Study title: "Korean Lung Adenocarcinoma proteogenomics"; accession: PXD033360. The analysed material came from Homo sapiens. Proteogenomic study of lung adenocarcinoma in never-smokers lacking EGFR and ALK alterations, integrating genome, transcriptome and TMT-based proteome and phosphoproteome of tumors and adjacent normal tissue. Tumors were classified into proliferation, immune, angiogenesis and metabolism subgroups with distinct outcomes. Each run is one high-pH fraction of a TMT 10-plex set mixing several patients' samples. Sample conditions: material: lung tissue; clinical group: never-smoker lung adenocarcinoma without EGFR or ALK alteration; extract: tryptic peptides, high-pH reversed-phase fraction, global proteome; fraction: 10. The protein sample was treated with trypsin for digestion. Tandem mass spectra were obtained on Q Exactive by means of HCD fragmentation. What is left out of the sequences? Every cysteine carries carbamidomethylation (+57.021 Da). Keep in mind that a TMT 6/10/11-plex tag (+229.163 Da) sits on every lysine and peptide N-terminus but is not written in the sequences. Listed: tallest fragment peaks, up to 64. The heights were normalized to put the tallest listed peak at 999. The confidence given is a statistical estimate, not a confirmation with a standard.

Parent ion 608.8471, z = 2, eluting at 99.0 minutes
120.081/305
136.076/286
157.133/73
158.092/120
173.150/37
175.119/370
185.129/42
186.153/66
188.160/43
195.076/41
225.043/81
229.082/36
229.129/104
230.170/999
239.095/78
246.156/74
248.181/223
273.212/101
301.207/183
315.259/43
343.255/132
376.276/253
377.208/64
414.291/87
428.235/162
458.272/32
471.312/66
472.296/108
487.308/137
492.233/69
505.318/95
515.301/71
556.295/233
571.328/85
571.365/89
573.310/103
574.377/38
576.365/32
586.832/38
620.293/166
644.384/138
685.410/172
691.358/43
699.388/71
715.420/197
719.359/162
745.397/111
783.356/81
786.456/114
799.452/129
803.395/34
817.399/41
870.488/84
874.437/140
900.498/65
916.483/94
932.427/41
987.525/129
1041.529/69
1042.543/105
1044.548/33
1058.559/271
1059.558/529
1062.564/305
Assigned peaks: 175.119 y1 +R | 246.156 y2 +A | 573.310 y6 | 803.395 y8 +TE | 916.483 y9 +I | 301.207 b1 +A | 414.291 b2 +I | 644.384 b4 +TE | 715.420 b5 +A | 786.456 b6 +A | 900.498 b7 +N | 158.092 y1-NH3 | 229.129 y2-NH3 | 273.212 a1 | 230.170 cleaved tag
Sequences that fit:
1) AITEAANAAR - 0.99
Formula: C48[13C]4H90N15[15N]O17
Intensity explained: 33%
Cleavages seen: 8 of 9
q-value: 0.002
Taxon: Homo sapiens